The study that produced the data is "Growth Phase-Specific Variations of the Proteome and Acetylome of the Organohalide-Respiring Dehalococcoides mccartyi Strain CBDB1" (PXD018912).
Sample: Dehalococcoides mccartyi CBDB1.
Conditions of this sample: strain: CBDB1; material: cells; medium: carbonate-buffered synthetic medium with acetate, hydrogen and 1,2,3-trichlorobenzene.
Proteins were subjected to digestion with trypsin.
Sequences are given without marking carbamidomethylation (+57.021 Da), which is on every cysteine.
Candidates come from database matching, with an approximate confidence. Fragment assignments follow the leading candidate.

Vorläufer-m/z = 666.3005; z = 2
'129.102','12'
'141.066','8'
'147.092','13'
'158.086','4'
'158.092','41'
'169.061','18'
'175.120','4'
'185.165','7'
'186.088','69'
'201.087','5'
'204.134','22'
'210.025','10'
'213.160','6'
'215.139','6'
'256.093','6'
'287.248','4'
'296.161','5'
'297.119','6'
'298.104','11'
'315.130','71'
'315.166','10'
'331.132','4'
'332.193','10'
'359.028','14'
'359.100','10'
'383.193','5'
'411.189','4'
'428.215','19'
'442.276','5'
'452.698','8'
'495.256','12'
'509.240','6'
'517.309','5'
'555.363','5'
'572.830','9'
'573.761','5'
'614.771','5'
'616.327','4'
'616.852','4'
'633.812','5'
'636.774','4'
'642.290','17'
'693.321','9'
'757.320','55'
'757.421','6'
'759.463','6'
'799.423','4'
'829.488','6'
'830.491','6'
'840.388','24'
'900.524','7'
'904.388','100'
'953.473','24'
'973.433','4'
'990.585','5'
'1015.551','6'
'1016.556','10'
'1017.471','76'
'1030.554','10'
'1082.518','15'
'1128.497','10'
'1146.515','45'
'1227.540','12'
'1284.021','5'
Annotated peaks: y2+ (204.134), y3+ (332.193), y4+ (495.256), y5+ (642.290), y6+ (757.320), y7+ (904.388), y7++ (452.698), y8+ (1017.471), y8++ (509.240), y9+ (1146.515), y9++ (573.761), b2+ (186.088), b3+ (315.130), b4+ (428.215), y1-H2O+ (129.102), y3-NH3+ (315.166), y6-CH4SO+ (693.321), y7-CH4SO+ (840.388), y8-CH4SO+ (953.473), y9-CH4SO+ (1082.518), y9-H2O+ (1128.497), b2-NH3+ (169.061), b3-H2O+ (297.119), b3-NH3+ (298.104), b4-NH3+ (411.189), a2+ (158.092), AE internal (201.087)
Call: NAELFDM[Oxidation]YQGK (0.99)
Calculated monoisotopic mass: 1330.5864 Da | Mass error: +0.1 ppm | Intensity explained: 74% | Bonds covered: 8 of 10 | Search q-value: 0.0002 | Protein's organism: Dehalococcoides mccartyi